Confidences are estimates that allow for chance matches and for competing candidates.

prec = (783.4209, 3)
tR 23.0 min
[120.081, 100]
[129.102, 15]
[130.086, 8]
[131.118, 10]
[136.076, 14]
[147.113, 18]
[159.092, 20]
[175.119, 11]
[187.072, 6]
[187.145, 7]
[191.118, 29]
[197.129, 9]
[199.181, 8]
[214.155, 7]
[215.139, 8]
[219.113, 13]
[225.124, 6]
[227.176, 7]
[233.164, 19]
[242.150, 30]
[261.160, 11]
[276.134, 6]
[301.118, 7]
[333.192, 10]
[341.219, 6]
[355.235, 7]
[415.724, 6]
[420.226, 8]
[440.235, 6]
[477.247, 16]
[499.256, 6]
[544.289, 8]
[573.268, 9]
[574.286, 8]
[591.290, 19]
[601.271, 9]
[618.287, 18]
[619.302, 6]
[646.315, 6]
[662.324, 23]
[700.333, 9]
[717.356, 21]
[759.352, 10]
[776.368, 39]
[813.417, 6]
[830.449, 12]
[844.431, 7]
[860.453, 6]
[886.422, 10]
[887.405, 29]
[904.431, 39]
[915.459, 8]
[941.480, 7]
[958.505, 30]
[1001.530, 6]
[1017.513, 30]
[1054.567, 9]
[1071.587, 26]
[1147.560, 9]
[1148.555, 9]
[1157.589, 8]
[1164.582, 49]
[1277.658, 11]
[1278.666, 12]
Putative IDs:
  AFGENVVLQLIFLQNANGSWK (0.99)
Modified residues: none; Chemical formula: C109H166N28O30; Cleavages seen: 17 of 20; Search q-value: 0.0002; Measured neutral mass: 2347.241 Da
Interpreted peaks:
immonium F	120.08
y1-H2O	129.10
y1-NH3	130.09
y1	147.11
immonium W	159.09
internal GE	187.07
a2	191.12
internal LI-CO	199.18
internal LQ-CO	214.16
b2	219.11
internal LI	227.18
internal IF-CO	233.16
internal LQ	242.15
internal IF	261.16
b3	276.13
y2	333.19
internal VLQ	341.22
internal LQL	355.24
y3	420.23
y4	477.25
y5-H2O	573.27
y10-NH3^2+	574.29
y5	591.29
b6-NH3	601.27
b6	618.29
y6	662.32
b7-NH3	700.33
b7	717.36
y7-NH3	759.35
y7	776.37
b8-NH3	813.42
b8	830.45
y8-H2O	886.42
y8-NH3	887.41
y8	904.43
b9-NH3	941.48
b9	958.51
y9	1017.51
b10-NH3	1054.57
b10	1071.59
y10-NH3	1147.56
y10-NH3 iso1	1148.56
y10	1164.58
y11	1277.66
y11 iso1	1278.67

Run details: Experimental condition: strain: H9c2. The proteins were cleaved with trypsin. Fragmented by HCD.